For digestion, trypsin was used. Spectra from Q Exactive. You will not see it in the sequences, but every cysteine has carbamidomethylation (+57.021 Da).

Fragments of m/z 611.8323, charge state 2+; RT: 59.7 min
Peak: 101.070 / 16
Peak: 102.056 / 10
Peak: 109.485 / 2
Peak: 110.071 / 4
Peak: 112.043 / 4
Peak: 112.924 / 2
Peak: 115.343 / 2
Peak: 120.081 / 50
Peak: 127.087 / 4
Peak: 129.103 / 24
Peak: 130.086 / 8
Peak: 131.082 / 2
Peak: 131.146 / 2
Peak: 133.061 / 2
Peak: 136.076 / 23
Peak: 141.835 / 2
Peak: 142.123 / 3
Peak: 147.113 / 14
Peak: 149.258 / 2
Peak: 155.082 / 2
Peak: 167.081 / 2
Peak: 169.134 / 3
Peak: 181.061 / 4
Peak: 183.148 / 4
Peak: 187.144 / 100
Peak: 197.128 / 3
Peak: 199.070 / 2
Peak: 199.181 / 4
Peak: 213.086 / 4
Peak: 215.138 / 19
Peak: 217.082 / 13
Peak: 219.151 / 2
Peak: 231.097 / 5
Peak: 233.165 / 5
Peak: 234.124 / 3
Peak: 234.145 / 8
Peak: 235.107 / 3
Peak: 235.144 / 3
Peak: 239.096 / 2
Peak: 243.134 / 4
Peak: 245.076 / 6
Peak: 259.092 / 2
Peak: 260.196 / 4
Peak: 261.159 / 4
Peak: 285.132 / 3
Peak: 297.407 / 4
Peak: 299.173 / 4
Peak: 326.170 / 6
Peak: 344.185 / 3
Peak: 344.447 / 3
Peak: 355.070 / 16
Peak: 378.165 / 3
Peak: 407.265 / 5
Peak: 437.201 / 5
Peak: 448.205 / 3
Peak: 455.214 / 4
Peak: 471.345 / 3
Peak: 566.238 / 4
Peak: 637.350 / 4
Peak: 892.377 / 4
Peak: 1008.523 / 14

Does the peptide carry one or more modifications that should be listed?
No, none.

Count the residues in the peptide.
10 residues long.

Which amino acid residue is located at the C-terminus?
Residue: lysine (K).

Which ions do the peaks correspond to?
  102.06 imm E
  120.08 imm F
  129.10 y_1-H2O
  130.09 y_1-NH3
  147.11 y_1
  187.14 a_2
  197.13 b_2-H2O
  213.09 int TE-H2O
  215.14 b_2
  231.10 int TE
  233.17 int FL-CO
  243.13 int IE
  259.09 int EE
  260.20 y_2
  261.16 int FL
  326.17 b_3-H2O
  344.19 b_3
  378.17 int TEF
  407.27 y_3
  455.21 b_4-H2O
  637.35 y_5
  1008.52 y_8

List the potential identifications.
TIEELTEFLK [0.99]

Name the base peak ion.
The peak at m/z 187.144 is the ion a_2, which here means the first 2 residues (TI), charge 1+, minus CO.

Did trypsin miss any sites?
The peptide contains none.